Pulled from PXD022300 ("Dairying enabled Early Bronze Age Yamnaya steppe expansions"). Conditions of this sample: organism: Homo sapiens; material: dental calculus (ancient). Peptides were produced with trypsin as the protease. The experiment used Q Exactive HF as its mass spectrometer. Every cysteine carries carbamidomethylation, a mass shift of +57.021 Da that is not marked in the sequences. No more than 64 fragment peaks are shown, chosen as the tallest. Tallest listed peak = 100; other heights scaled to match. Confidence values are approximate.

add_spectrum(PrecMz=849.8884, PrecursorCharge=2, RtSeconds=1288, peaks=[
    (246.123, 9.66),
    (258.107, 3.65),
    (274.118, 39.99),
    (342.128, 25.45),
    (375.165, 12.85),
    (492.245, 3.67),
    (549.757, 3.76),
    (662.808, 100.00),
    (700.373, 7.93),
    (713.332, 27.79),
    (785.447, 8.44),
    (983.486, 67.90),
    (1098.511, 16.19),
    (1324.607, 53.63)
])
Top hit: SWTPEN(+0.98)GPEGGRPGEK
Estimated confidence: highly likely, 90%
Other candidates: none found
Modifications: deamidation on N6; Molecular formula: C72H107N21O27; Precursor mass error: -1.3 ppm; Matched intensity: 97%; Backbone bonds with an ion: 5 of 15; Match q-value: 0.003; Neutral mass: 1697.762 Da; Residues the ladder does not order: S1-W2, P4-E5, G7-E9, G10-K16
Identified fragments: 700.37 [y7], 983.49 [y10], 492.25 [y10++], 1098.51 [y11], 549.76 [y11++], 1324.61 [y13], 662.81 [y13++], 713.33 [y14++], 274.12 [b2], 375.17 [b3], 246.12 [a2], 342.13 [int. PEN(+0.98)]